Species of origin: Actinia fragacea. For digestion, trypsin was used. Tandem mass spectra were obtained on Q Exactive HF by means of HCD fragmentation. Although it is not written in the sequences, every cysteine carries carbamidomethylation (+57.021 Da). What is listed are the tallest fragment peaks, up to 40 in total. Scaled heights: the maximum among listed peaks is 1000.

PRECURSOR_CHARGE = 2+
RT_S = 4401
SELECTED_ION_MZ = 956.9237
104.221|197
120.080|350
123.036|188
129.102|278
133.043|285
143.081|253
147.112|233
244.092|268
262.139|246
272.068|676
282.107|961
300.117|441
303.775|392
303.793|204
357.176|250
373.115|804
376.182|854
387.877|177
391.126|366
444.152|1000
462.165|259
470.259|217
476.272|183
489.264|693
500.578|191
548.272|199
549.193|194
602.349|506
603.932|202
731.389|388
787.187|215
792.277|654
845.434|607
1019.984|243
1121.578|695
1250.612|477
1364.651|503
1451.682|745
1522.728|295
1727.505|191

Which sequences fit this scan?
(ac)-SCTASNEYLNELLNDK - very likely, 90%

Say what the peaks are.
{"147.112": "y1", "262.139": "y2", "376.182": "y3", "489.264": "y4", "602.349": "y5", "731.389": "y6", "845.434": "y7", "1121.578": "y9", "1250.612": "y10", "1364.651": "y11", "1451.682": "y12", "1522.728": "y13", "391.126": "b3", "462.165": "b4", "549.193": "b5", "792.277": "b7", "129.102": "y1-H2O", "272.068": "b2-H2O", "373.115": "b3-H2O", "444.152": "b4-H2O", "244.092": "int(NE)", "357.176": "int(LNE)", "470.259": "int(LNEL)", "133.043": "imm. C(cam)"}

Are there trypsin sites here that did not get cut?
Zero.